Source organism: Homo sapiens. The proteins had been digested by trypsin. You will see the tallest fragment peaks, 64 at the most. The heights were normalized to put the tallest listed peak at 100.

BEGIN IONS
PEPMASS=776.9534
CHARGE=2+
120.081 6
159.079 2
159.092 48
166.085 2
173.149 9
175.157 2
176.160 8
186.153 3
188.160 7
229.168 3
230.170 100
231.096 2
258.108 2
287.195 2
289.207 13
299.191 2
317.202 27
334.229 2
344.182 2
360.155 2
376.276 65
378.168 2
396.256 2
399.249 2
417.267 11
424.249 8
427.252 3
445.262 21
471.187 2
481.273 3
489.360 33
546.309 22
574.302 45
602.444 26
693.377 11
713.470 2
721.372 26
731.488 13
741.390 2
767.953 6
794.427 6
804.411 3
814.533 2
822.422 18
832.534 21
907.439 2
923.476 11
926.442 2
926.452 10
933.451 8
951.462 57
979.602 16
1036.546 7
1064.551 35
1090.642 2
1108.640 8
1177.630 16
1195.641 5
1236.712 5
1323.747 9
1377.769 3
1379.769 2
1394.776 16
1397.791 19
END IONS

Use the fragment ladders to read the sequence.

The precursor at m/z 776.9534, charge 2+, has a neutral mass of 1551.892 Da.

y ions: C-terminus first, starting mass water plus a proton (19.018):
y1 376.276: +357.258 = K(+229.16)
y2 489.360: +113.084 = L/I
y3 602.444: +113.084 = L/I
y4 731.488: +129.044 = E
y5 832.534: +101.046 = T
y6 979.602: +147.068 = F
y7 1108.640: +129.038 = E
y8 1236.712: +128.072 = Q
Interval from the last y ion to the full peptide (MH+): 316.19 = S with the terminal +229.16

b ions read from the N-terminal end; the starting point is a proton (1.007):
b1 317.202: +316.195 = S with the terminal +229.16
b2 445.262: +128.060 = Q
b3 574.302: +129.040 = E
b4 721.372: +147.070 = F
b5 822.422: +101.050 = T
b6 951.462: +129.040 = E
b7 1064.551: +113.089 = L/I
b8 1177.630: +113.079 = L/I
What remains between the final b ion and the whole peptide (MH+, less water)? 357.26 = K(+229.16)

Record: peptide [TMT6plex]-SQEFTELLK[TMT6plex], matched; mass 1551.891 Da, calculated. The masses do not tell L from I, so that choice is not read from the ladders.

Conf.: very high
Ion assignments: 376.276 is y1+; 489.360 is y2+; 602.444 is y3+; 731.488 is y4+; 832.534 is y5+; 979.602 is y6+; 1108.640 is y7+; 1236.712 is y8+; 317.202 is b1+; 445.262 is b2+; 574.302 is b3+; 721.372 is b4+; 822.422 is b5+; 951.462 is b6+; 1064.551 is b7+; 1177.630 is b8+; 713.470 is y4-H2O+; 1090.642 is y7-H2O+; 427.252 is b2-H2O+; 804.411 is b5-H2O+; 933.451 is b6-H2O+; 289.207 is a1+; 417.267 is a2+; 546.309 is a3+; 693.377 is a4+; 794.427 is a5+; 1036.546 is a7+; 767.953 is parent-H2O++; 231.096 is TE internal; 258.108 is QE internal; 344.182 is TEL internal; 360.155 is EFT-H2O internal; 378.168 is EFT internal; 120.081 is immonium F; 230.170 is intact tag